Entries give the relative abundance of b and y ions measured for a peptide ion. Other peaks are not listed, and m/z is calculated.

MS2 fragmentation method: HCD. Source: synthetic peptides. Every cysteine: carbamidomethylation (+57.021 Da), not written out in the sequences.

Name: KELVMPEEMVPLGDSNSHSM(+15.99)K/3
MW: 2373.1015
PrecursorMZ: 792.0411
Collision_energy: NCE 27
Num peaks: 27
371.229 3 b3+
381.180 3 y3+
470.297 7 b4+
478.742 10 b8++
489.701 7 y9++
518.239 3 y4+
544.262 10 b9++
546.243 5 y10++
593.796 4 b10++
594.769 100 y11++
601.338 18 b5+
605.271 3 y5+
644.304 9 y12++
719.314 3 y6+
806.346 9 y7+
827.433 6 b7+
887.393 13 y16++
921.373 7 y8+
952.913 6 y17++
956.476 39 b8+
978.395 27 y9+
1002.447 3 y18++
1087.516 65 b9+
1091.479 10 y10+
1186.585 53 b10+
1188.531 95 y11+
1287.600 4 y12+

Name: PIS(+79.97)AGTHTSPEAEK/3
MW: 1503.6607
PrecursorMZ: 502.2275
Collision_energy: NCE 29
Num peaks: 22
147.113 82 y1+
211.144 34 b2+
276.155 26 y2+
287.148 10 y5++
347.193 47 y3+
372.657 38 b7++
378.142 18 b3+
423.181 24 b8++
449.717 34 y8++
466.697 8 b9++
476.235 12 y4+
500.241 10 y9++
528.751 13 y10++
564.270 28 y11++
573.288 92 y5+
579.745 30 b11++
615.264 16 b12++
647.769 31 y12++
660.320 89 y6+
679.785 8 b13++
761.368 100 y7+
898.427 7 y8+

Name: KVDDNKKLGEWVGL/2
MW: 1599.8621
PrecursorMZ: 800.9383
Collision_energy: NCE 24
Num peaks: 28
189.123 2 y2+
228.171 3 b2+
288.192 3 y3+
343.198 7 b3+
458.225 14 b4+
474.271 4 y4+
564.306 2 b10++
572.267 2 b5+
629.843 1 y11++
657.346 26 b11++
660.335 3 y6+
687.357 11 y12++
700.362 7 b6+
706.880 100 b12++
735.391 20 b13++
736.891 10 y13++
773.419 4 y7+
828.457 5 b7+
901.514 6 y8+
941.541 7 b8+
998.563 2 b9+
1029.609 3 y9+
1127.605 8 b10+
1143.652 9 y10+
1258.679 4 y11+
1313.685 3 b11+
1373.706 6 y12+
1472.774 2 y13+

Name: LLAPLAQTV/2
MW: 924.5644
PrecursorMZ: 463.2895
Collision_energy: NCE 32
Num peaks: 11
118.086 40 y1+
219.134 26 y2+
227.175 100 b2+
298.213 23 b3+
347.193 7 y3+
395.265 18 b4+
508.349 29 b5+
579.386 10 b6+
628.366 17 y6+
699.404 7 y7+
707.445 5 b7+

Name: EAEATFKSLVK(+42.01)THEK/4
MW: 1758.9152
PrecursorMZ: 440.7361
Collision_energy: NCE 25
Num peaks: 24
147.113 5 y1+
201.087 13 b2+
257.635 3 y4++
276.155 5 y2+
342.687 13 y5++
371.221 9 y9+++
392.222 31 y6++
413.214 8 y3+
420.243 34 y10+++
448.764 7 y7++
453.926 84 y11+++
477.605 100 y12+++
492.280 30 y8++
514.262 29 y4+
520.619 15 y13+++
544.298 8 y14+++
556.327 26 y9++
629.861 33 y10++
680.385 26 y11++
684.367 41 y5+
715.904 13 y12++
783.436 15 y6+
896.520 1 y7+
983.552 6 y8+

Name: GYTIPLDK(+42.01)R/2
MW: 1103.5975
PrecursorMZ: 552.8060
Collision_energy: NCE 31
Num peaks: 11
175.119 2 y1+
221.092 10 b2+
322.140 23 b3+
335.698 17 y5++
345.224 8 y2+
392.240 1 y6++
460.251 3 y3+
573.336 3 y4+
670.388 100 y5+
783.472 5 y6+
884.520 5 y7+

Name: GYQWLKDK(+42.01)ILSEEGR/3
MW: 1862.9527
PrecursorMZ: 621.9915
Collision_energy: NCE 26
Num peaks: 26
175.119 1 y1+
221.092 14 b2+
232.140 7 y2+
289.132 2 y5++
345.674 12 y6++
349.151 18 b3+
361.183 11 y3+
490.226 22 y4+
531.274 15 b8++
535.230 7 b4+
577.258 100 y5+
587.816 7 b9++
608.830 28 y10++
644.358 1 b10++
648.314 7 b5+
665.372 35 y11++
690.342 90 y6+
758.412 92 y12++
803.426 15 y7+
822.441 28 y13++
891.436 3 b7+
973.531 3 y8+
1061.542 30 b8+
1088.558 7 y9+
1174.625 20 b9+
1216.653 3 y10+

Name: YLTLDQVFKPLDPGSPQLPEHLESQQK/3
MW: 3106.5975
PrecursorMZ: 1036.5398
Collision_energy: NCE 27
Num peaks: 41
147.113 3 y1+
275.171 3 y2+
277.155 10 b2+
378.202 10 b3+
435.227 3 y7++
490.262 7 y4+
548.275 18 y9++
604.817 6 y10++
606.313 4 b5+
619.305 6 y5+
717.373 47 y12++
732.389 4 y6+
734.372 4 b6+
760.889 4 y13++
789.400 1 y14++
833.440 10 b7+
837.926 100 y15++
869.448 6 y7+
895.439 6 y16++
950.496 3 b17++
980.509 4 b8+
998.490 3 y8+
1000.508 24 y18++
1007.038 6 b18++
1064.555 7 y19++
1095.543 49 y9+
1108.604 6 b9+
1138.089 12 y20++
1187.624 6 y21++
1188.615 4 b21++
1208.627 7 y10+
1245.157 1 b22++
1251.653 4 y22++
1309.167 7 y23++
1309.679 11 b23++
1318.741 3 b11+
1336.686 1 y11+
1365.708 3 y24++
1417.224 7 b25++
1433.767 40 b12+
1674.874 14 b15+

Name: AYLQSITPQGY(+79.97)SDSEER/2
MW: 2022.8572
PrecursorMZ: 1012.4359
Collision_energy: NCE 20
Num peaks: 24
175.119 2 y1+
235.108 6 b2+
304.162 4 y2+
348.192 8 b3+
433.204 2 y3+
476.250 11 b4+
520.236 4 y4+
563.282 9 b5+
624.232 2 y10++
635.263 1 y5+
674.756 2 y11++
676.366 27 b6+
722.295 7 y6+
777.414 34 b7+
838.844 18 y14++
895.386 18 y15++
965.325 2 y7+
1002.525 4 b9+
1022.346 9 y8+
1247.458 100 y10+
1302.577 4 b11+
1348.505 74 y11+
1461.589 8 y12+
1548.621 14 y13+

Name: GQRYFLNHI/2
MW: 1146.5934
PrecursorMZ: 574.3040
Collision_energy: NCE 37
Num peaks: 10
132.102 8 y1+
186.087 9 b2+
269.161 31 y2+
342.188 16 b3+
383.204 4 y3+
505.252 7 b4+
508.757 4 b8++
652.320 17 b5+
765.404 28 b6+
879.447 100 b7+

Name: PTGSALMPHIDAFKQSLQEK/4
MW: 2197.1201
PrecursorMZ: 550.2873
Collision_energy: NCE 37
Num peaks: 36
147.113 53 y1+
199.108 48 b2+
256.129 12 b3+
276.155 30 y2+
343.161 16 b4+
404.214 29 y3+
414.198 36 b5+
430.745 10 y7++
446.721 22 b9++
481.925 11 y12+++
504.280 5 y8++
514.275 18 y13+++
517.298 27 y4+
527.282 44 b6+
539.798 11 y9++
557.956 5 y14+++
560.776 17 b11++
561.284 18 b16+++
596.295 11 b12++
597.312 10 y10++
604.330 89 y5+
648.340 5 y17+++
653.854 17 y11++
658.323 17 b7+
722.383 59 y12++
732.389 59 y6+
770.910 100 y13++
836.430 18 y14++
860.484 28 y7+
892.972 7 y15++
928.490 5 y16++
1007.552 16 y8+
1078.589 19 y9+
1193.616 54 y10+
1306.700 39 y11+
1540.812 8 y13+